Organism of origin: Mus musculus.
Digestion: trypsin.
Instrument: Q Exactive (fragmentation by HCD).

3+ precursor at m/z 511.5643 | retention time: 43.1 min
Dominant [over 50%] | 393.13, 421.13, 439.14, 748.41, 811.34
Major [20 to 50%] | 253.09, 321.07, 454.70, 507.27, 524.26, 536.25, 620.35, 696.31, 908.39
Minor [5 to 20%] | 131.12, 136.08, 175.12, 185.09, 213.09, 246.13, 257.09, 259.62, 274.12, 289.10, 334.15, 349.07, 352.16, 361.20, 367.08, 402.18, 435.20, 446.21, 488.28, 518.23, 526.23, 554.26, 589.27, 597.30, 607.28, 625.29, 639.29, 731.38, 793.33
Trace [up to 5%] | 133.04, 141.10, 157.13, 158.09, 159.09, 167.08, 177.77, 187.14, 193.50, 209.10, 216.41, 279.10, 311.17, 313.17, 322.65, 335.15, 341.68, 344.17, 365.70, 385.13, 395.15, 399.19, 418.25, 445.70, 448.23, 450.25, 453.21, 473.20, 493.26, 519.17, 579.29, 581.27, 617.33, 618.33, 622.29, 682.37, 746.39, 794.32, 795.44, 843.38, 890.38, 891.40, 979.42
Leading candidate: HDVTTAPDGDYWR
Estimated probability: 99%
Molecular formula: C67H93N19O23
Precursor error: +1.2 ppm
Explained intensity: 40%
Bonds covered: 11 of 12
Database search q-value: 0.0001
Protein: Carboxypeptidase Z (Cpz, Q8R4V4)
Neutral mass: 1531.671 Da
Order taken from the database: H1-D2
Ion assignments: 136.08: Imm-Y, 158.09: y(1)-NH3, 159.09: Imm-W, 175.12: y(1), 253.09: b(2), 334.15: b(3)-H2O, 344.17: y(2)-NH3, 352.16: b(3), 361.20: y(2), 385.13: int. PDGD, 435.20: b(4)-H2O, 445.70: y(7)-H2O²⁺, 453.21: b(4), 454.70: y(7)²⁺, 524.26: y(3), 536.25: b(5)-H2O, 554.26: b(5), 597.30: a(6), 607.28: b(6)-H2O, 625.29: b(6), 639.29: y(4), 696.31: y(5), 793.33: y(6)-H2O, 794.32: y(6)-NH3, 811.34: y(6), 890.38: y(7)-H2O, 908.39: y(7), 979.42: y(8)